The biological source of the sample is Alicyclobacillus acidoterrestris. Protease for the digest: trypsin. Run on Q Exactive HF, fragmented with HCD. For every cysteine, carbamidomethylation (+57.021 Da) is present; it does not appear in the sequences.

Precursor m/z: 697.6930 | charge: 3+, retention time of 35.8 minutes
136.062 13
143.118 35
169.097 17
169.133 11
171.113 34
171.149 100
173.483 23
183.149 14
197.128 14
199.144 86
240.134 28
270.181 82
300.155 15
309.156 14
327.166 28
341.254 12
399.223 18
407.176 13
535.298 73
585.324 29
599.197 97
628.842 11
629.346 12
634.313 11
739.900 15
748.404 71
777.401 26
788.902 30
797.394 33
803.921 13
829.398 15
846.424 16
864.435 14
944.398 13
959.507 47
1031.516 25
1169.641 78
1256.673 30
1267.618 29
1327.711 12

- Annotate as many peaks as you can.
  {"y5": 535.298, "y8": 777.401, "y9": 944.398, "y12": 1267.618, "y12²⁺": 634.313, "y16²⁺": 797.394, "b2": 199.144, "b3": 270.181, "y9-H3PO4": 846.424, "y10-H3PO4": 959.507, "y12-H3PO4": 1169.641, "y12-H3PO4²⁺": 585.324, "y13-H3PO4": 1256.673, "y13-H3PO4²⁺": 628.842, "y14-H3PO4": 1327.711, "y16-H3PO4²⁺": 748.404, "a2": 171.149, "internal VA-CO": 143.118, "internal PA": 169.097, "internal VA": 171.113, "internal PAA": 240.134, "internal AVE": 300.155, "internal PAAS": 327.166, "internal VAVE": 399.223, "y13-H3PO4²⁺ isotope": 629.346}

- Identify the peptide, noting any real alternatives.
  1. VVAVEPAASPILS[Phospho]GGQPGPHK [near certain]

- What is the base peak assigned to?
  The m/z 171.149 peak is a2, meaning the first 2 residues (VV), charge 1+, minus CO.

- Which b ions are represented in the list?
  b2 and b3.

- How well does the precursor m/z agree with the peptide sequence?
  We calculate m/z 697.6927, so the error is +0.5 ppm.